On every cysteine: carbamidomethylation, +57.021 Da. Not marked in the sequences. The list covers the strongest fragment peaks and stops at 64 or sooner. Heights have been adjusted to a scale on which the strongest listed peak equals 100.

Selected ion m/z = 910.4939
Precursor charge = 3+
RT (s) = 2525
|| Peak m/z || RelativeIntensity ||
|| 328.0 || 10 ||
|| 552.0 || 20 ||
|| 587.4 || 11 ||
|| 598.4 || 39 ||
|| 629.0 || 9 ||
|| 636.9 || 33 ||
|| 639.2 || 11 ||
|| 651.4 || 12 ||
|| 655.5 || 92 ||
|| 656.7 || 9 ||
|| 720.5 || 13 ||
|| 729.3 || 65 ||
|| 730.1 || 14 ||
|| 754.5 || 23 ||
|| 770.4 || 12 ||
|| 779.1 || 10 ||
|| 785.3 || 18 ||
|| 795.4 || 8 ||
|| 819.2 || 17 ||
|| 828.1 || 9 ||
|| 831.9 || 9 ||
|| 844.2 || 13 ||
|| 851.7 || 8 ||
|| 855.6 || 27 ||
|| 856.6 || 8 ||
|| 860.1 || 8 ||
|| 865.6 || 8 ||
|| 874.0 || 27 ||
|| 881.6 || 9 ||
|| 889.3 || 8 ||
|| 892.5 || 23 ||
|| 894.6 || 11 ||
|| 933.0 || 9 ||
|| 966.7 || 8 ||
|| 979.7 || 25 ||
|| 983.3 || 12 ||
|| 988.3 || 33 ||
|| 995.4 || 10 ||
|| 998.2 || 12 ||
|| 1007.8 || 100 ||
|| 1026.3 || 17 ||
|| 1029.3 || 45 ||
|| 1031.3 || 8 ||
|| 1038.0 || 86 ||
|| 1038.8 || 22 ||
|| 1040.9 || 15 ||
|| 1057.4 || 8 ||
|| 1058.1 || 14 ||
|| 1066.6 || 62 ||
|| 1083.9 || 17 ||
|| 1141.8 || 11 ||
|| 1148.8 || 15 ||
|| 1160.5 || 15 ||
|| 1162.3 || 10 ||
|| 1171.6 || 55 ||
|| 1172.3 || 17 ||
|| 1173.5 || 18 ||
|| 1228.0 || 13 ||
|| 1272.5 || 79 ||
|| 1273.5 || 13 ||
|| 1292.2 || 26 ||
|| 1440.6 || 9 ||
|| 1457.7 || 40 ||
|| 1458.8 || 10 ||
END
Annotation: {"655.5": "y(6)", "1038.0": "b(18) 2+", "1272.5": "b(11)", "729.3": "y(13) 2+", "1066.6": "b(19) 2+", "1171.6": "b(21) 2+", "1457.7": "y(13)", "598.4": "y(5)", "988.3": "b(17) 2+", "636.9": "b(11) 2+", "874.0": "b(15) 2+", "855.6": "y(8)", "1292.2": "b(23) 2+", "754.5": "y(7)", "1173.5": "b(10)", "1273.5": "b(11) 13C", "720.5": "y(13)-H2O 2+", "1228.0": "b(22) 2+", "983.3": "y(9)", "587.4": "b(10) 2+", "1458.8": "y(13) 13C", "779.1": "y(14) 2+", "856.6": "y(8) 13C"}
Peptide call: IKEMNPDVVFVPDYVQTVGPILQK
Match confidence: very strong
Other possibilities: none in contention
Molecular formula: C126H201N29O36S; Calculated monoisotopic mass: 2728.4510 Da; Precursor error: +3.3 ppm; Bond coverage: 10 of 23; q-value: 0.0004; Order not shown by the fragments: I1-F10, P12-V15, P20-I21

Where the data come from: The study covers Acetobacterium wieringae and Anaerotignum neopropionicum DSM 3847. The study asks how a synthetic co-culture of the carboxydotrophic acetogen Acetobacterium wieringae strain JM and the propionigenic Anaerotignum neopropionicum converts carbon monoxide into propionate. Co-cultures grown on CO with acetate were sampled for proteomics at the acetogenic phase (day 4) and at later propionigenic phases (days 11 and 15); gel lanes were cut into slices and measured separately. Conditions of this sample: strain: Acetobacterium wieringae strain JM + Anaerotignum neopropionicum DSM 3847; material: cell pellet; treatment: carbon monoxide with 20 mM acetate; medium: basal medium with 1 mM formate, 0.1 g/L yeast extract, 20 mM acetate, CO/N2/CO2 (50:30:20) headspace; time: day 4; extract: SDS lysate, in-gel trypsin digest; fraction: gel slice 2. The protease used was trypsin. Acquired on LTQ Orbitrap with CID. The fragment scans are low resolution (about ±0.5 m/z).